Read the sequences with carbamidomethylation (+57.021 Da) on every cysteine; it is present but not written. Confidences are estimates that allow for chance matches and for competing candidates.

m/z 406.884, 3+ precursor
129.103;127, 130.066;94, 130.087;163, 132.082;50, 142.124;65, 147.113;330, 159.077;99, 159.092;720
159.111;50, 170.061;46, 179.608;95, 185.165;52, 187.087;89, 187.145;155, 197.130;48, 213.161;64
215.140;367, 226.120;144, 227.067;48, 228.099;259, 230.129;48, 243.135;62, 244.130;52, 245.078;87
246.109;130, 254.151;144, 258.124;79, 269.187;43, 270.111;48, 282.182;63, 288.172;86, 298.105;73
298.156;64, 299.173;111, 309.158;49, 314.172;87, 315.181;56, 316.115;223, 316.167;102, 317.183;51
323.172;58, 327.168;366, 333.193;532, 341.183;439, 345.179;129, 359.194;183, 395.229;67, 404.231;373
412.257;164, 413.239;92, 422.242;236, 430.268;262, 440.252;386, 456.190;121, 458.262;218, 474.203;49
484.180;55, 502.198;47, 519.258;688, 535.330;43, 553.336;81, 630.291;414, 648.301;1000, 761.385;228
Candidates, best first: {"LTGSVLEDAWK": 0.99}
PTMs: none | Elemental formula: C55H87N13O18 | Theoretical neutral mass: 1217.6292 Da | Cleavages seen: 8 of 10 | Taxon: Homo sapiens | Measured neutral mass: 1217.630 Da
Annotation:
y1-H2O	129.103
y1-NH3	130.087
y1	147.113
int(TG)	159.077
W immonium	159.092
int(VL-CO)	185.165
a2	187.145
b2-H2O	197.130
int(VL)	213.161
b2	215.140
int(GSV-H2O)	226.120
int(ED-H2O)	227.067
int(TGS-H2O)	228.099
int(AW-CO)	230.129
int(LE)	243.135
int(GSV)	244.130
int(ED)	245.078
int(TGS)	246.109
b3-H2O	254.151
int(AW)	258.124
int(EDA-H2O)	298.105
y2-H2O	315.181
int(EDA)	316.115
y2-NH3	316.167
y2	333.193
b4-H2O	341.183
int(TGSV)	345.179
b4	359.194
y3	404.231
a5	430.268
b5-H2O	440.252
b5	458.262
int(EDAW)	502.198
y4	519.258
b6-H2O	553.336
y5-H2O	630.291
y5	648.301
y6	761.385

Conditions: Species sampled: Homo sapiens. The proteins had been digested by trypsin. The method of fragmentation was HCD.